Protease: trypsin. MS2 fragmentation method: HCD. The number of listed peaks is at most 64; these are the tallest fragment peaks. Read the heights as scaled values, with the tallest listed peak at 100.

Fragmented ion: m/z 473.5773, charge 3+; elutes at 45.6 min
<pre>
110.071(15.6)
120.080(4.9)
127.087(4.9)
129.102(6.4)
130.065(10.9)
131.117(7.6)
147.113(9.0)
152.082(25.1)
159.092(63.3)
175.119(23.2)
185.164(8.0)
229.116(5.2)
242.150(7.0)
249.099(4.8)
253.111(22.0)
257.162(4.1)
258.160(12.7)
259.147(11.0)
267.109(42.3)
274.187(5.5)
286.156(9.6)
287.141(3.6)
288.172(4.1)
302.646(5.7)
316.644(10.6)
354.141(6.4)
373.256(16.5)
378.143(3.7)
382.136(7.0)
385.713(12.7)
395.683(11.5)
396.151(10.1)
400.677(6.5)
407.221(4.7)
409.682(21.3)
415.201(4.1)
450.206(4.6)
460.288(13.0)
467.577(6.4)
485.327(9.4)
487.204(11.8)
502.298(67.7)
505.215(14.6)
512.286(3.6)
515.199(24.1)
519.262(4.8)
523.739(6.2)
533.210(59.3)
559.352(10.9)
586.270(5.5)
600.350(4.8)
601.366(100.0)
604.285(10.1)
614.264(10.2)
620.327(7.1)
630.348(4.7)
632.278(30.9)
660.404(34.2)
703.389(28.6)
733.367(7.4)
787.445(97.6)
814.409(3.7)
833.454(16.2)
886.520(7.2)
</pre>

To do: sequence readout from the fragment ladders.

From precursor m/z 473.5773 and charge 3+, the neutral mass comes to 1417.710 Da.

y series (read from the C-terminus; start 19.018, water plus a proton):
y1 175.119: +156.101 = R
y2 274.187: +99.068 = V
y3 373.256: +99.069 = V
y4 502.298: +129.042 = E
y5 601.366: +99.068 = V
y6 787.445: +186.079 = W
y7 886.520: +99.075 = V
Spacing between the final y ion and MH+: 532.20 = residues left unassigned

Take a proton (1.007) as the start and read the b series from the N-terminus:
b2 267.109: +266.102 = a mass that would fit E + H
b3 396.151: +129.042 = E
b4 533.210: +137.059 = H
b5 632.278: +99.068 = V

Result: {266.102}EHVWVEVVR, incomplete where a mass is shown.

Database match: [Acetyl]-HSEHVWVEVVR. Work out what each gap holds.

The gap of 266.102 is [Acetyl]-HS, calculated 266.102.
The peptide's calculated mass is 1417.710 Da.

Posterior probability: 99%
Fragment ions: 110.071 = H immonium, 152.082 = a(1), 159.092 = W immonium, 175.119 = y(1), 229.116 = int. VE, 249.099 = b(2)-H2O, 257.162 = y(2)-NH3, 258.160 = int. VW-CO, 267.109 = b(2), 274.187 = y(2), 286.156 = int. VW, 316.644 = b(5)^2, 354.141 = int. SEH, 373.256 = y(3), 378.143 = b(3)-H2O, 385.713 = y(6)-NH3^2, 396.151 = b(3), 400.677 = b(6)-H2O^2, 409.682 = b(6)^2, 450.206 = b(7)-H2O^2, 467.577 = parent-H2O^3, 502.298 = y(4), 505.215 = a(4), 512.286 = y(8)^2, 515.199 = b(4)-H2O, 523.739 = b(8)^2, 533.210 = b(4), 601.366 = y(5), 604.285 = a(5), 614.264 = b(5)-H2O, 620.327 = y(10)^2, 632.278 = b(5), 787.445 = y(6), 886.520 = y(7)